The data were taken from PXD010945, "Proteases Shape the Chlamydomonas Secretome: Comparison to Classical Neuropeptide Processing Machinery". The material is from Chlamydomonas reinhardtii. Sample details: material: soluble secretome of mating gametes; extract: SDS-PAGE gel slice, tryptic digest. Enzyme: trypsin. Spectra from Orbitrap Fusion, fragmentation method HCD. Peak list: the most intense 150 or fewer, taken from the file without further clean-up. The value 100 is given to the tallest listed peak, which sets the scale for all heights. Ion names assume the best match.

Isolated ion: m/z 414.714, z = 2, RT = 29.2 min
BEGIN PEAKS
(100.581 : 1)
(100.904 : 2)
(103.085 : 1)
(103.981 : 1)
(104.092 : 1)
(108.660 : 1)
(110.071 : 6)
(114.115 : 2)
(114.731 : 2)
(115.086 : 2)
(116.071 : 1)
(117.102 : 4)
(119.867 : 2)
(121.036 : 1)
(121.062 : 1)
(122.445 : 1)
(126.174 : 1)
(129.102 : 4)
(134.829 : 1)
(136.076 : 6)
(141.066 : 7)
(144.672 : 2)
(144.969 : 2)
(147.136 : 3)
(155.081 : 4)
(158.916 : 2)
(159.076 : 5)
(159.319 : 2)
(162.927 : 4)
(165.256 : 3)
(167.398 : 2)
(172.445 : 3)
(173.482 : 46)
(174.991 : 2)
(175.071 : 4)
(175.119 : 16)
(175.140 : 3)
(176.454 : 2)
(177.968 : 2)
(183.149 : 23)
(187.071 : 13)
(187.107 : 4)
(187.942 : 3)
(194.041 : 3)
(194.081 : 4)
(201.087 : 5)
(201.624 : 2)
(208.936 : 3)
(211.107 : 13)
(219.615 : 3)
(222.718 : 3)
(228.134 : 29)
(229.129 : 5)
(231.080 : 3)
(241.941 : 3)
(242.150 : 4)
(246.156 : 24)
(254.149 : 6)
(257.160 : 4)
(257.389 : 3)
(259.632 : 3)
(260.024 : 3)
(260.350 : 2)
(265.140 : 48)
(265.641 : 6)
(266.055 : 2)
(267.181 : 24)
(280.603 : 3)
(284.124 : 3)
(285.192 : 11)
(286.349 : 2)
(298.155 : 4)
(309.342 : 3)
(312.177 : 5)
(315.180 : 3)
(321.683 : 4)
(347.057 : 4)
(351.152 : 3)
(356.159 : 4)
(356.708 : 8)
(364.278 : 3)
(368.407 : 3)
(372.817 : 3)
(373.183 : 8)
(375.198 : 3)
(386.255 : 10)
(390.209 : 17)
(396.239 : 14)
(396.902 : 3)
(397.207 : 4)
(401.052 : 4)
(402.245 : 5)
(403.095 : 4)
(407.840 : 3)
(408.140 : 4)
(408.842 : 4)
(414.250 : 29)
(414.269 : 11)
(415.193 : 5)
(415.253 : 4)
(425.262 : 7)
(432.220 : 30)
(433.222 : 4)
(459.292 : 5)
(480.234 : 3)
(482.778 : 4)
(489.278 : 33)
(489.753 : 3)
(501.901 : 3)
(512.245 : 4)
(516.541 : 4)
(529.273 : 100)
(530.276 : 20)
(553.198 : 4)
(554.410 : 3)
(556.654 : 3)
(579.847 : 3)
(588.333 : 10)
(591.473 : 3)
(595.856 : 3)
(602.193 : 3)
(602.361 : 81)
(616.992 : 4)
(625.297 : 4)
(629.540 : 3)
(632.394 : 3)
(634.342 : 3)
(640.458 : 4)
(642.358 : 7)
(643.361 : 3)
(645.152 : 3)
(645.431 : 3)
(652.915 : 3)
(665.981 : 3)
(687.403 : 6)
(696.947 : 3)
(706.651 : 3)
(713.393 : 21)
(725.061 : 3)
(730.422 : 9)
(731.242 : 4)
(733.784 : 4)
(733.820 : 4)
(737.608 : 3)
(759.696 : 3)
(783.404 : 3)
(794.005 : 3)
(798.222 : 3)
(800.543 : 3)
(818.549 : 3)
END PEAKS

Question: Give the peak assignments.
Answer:
| m/z | ion |
|---|---|
| 175.119 | y1+ |
| 246.156 | y2+ |
| 375.198 | y3+ |
| 432.220 | y4+ |
| 529.273 | y5+ |
| 265.140 | y5++ |
| 642.358 | y6+ |
| 321.683 | y6++ |
| 187.071 | b2+ |
| 397.207 | b4+ |
| 229.129 | y2-NH3+ |
| 512.245 | y5-NH3+ |
| 159.076 | a2+ |
| 284.124 | internal-PGE |
| 265.641 | y5++ isotope |
| 433.222 | y4+ isotope |
| 530.276 | y5+ isotope |
| 643.361 | y6+ isotope |

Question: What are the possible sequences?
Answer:
1. ADLPGEAR	secure, 99%